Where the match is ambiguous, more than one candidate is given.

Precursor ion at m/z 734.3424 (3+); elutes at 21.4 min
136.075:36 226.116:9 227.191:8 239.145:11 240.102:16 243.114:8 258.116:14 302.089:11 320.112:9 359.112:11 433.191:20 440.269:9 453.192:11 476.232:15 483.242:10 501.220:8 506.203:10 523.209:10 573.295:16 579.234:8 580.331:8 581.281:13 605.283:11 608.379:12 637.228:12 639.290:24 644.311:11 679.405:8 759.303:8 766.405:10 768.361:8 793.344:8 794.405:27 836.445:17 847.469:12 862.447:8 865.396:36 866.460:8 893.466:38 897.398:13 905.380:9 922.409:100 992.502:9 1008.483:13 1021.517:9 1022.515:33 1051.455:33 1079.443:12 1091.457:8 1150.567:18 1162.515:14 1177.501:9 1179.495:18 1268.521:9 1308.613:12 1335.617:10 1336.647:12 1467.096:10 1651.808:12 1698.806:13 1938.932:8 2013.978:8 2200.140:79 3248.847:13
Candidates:
* GEPRAPWVEQEGPEYWDR, 0.99
Calculated mass: 2199.9974 Da
Precursor mass error: +3.6 ppm
Intensity explained: 46%
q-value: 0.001
Source protein: HLA class I histocompatibility antigen, C alpha chain (HLA-C, P10321)
Stretches of unproven order: G1-W7, W16-R18
Ions assigned: y7 at 922.409, b8 at 893.466, y6 at 865.396, immonium Y at 136.075, y8 at 1051.455, b9 at 1022.515, b7 at 794.405, y4 at 639.290, y6++ at 433.191, y9 at 1179.495, b10 at 1150.567, y3 at 476.232, y9-NH3 at 1162.515, b12 at 1336.647, y7-NH3++ at 453.192, a7 at 766.405, y7-NH3 at 905.380, y5 at 768.361

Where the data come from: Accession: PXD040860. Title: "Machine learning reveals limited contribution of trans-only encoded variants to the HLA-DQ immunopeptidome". Sample species: Homo sapiens. Experimental condition: run type: fraction series; strain: IHW09023; material: HLA-homozygous B lymphoblastoid cells; medium: RPMI with 15% fetal bovine serum and sodium pyruvate; extract: HLA-DQ-bound peptides (SPVL3 antibody affinity eluate); fraction: RP-HPLC fraction 22. Digestion enzyme: none used. The mass spectrometer used for acquisition was TripleTOF 5600.